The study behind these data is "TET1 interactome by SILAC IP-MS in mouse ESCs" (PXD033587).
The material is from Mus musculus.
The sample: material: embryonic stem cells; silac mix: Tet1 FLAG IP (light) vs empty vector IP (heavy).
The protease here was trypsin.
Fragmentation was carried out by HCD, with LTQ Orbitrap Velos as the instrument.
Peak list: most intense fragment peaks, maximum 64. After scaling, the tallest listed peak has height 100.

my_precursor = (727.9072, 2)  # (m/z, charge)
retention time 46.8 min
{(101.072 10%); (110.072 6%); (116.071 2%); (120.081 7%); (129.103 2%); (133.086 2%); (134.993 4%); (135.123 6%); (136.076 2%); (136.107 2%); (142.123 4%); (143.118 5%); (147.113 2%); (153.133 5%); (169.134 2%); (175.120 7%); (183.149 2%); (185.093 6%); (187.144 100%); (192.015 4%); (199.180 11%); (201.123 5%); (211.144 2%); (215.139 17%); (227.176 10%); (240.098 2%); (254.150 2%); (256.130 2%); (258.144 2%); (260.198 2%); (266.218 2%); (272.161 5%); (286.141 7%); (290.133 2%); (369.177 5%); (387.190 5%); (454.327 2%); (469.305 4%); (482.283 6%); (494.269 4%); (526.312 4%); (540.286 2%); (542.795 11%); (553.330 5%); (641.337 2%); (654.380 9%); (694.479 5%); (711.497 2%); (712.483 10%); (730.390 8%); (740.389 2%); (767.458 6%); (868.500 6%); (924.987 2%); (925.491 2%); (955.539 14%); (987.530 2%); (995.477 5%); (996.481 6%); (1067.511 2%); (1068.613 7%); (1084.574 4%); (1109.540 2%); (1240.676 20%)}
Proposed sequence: TIGDLSTLTASEIK[Label:13C(6)] (prob. 99%)
Modified residues: a heavy SILAC label on K14
Molecular formula: C56[13C]6H109N15O24
Calculated monoisotopic mass: 1453.7971 Da
Precursor mass error: +1.9 ppm
Cleavages seen: 11 of 13
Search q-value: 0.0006
Precursor neutral mass: 1453.800 Da
Residues whose order the peaks leave open: T1-I2, S11-E12
Interpreted peaks: 135.123 -> y1-H2O | 136.107 -> y1-NH3 | 153.133 -> y1 | 187.144 -> a2 | 201.123 -> internal LS | 215.139 -> b2 | 254.150 -> b3-H2O | 266.218 -> y2 | 272.161 -> b3 | 286.141 -> internal IGD | 369.177 -> b4-H2O | 387.190 -> b4 | 482.283 -> y4 | 526.312 -> y10-NH3 2+ | 553.330 -> y5 | 654.380 -> y6 | 767.458 -> y7 | 868.500 -> y8 | 955.539 -> y9 | 1068.613 -> y10 | 1240.676 -> y12